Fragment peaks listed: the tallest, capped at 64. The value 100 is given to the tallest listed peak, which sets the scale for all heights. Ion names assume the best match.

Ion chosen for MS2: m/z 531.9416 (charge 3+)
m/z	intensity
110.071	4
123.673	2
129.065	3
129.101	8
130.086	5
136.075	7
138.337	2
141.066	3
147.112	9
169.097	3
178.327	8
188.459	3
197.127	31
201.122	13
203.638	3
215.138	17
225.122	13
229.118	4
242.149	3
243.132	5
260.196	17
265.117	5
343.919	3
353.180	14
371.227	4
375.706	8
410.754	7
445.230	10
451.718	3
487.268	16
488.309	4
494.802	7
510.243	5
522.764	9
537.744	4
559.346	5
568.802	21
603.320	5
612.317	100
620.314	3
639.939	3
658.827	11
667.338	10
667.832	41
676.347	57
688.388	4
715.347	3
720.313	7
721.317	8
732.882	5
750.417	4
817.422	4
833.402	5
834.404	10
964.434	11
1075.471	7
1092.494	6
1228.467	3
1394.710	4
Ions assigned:
  147.112 y1 +K
  260.196 y2 +L
  488.309 y4 +VE
  559.346 y5 +A
  688.388 y6 +E
  817.422 y7 +E
  487.268 y8^2 +R
  568.802 y9^2 +Y
  612.317 y10^2 +S
  676.347 y11^2 +Q
  732.882 y12^2 +L
  243.132 b2 +EL
  129.101 y1-18
  130.086 y1-17
  371.227 y3-18
  603.320 y10-18^2
  667.338 y11-18^2
  667.832 y11-17^2
  225.122 b2-18
  353.180 b3-18
  715.347 b12-18^2
  215.138 a2
  201.122 internal VE-28
  229.118 internal VE
  242.149 internal LQ
  136.075 Y immonium
First choice: ELQSYREEAVELK
Est. probability: 99%
Precursor mass error: -1.0 ppm
Cleavages seen: 11 of 12
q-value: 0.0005
Residues whose order the peaks leave open: V10-E11

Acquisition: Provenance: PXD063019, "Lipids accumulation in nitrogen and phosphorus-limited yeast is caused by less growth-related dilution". Organisms in this study: Yarrowia lipolytica and Rhodotorula toruloides. Enzymatic digestion was performed using trypsin. Spectra were acquired by HCD fragmentation.